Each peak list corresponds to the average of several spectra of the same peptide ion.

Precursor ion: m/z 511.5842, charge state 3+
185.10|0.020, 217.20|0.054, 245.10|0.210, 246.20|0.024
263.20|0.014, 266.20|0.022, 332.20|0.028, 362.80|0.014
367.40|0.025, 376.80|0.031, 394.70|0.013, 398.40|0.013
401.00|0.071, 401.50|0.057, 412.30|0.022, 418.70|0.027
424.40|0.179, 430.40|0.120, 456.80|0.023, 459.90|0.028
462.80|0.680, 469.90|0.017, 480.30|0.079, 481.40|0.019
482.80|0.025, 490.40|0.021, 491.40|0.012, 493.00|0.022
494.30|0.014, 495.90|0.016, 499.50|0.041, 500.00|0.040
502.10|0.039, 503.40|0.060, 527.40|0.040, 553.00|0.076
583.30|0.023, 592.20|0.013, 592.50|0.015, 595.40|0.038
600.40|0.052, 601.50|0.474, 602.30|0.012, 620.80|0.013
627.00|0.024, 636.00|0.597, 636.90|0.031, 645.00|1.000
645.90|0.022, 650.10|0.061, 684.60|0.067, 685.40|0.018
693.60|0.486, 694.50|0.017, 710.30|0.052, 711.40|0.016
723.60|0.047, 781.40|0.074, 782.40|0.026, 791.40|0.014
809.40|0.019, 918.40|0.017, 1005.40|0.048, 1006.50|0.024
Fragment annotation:
ion	m/z
y4	480.30
y5 +D	595.40
y6 +D	710.30
y7 +A	781.40
y8 +H	918.40
y8^2+	459.90
y9 +S	1005.40
y9^2+	503.40
y11^2+ +PV	601.50
y12^2+ +S	645.00
y12^3+	430.40
y13^3+ +P	462.80
b2 +FP	245.10
b3 +S	332.20
b7^2+	376.80
b8^2+ +A	412.30
b10^2+ +DD	527.40
y12-H2O^2+	636.00
y12-H2O^3+	424.40
a2	217.20
y13^2+ or b13^2+	693.60
y4 iso1	481.40
y6 iso1	711.40
y7 iso1	782.40
y9 iso1	1006.50
Candidates:
1) FPSPVSHADDLYGK, probability 0.99
Modifications: none
Calculated mass: 1531.7307 Da
Cleavages seen: 9 of 13
Species: Schizosaccharomyces pombe
Order not fixed by the main ion series: P4-V5, L11-K14

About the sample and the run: The origin of the sample is Schizosaccharomyces pombe. The method of fragmentation was CID. Fragment tolerance: 0.5 m/z.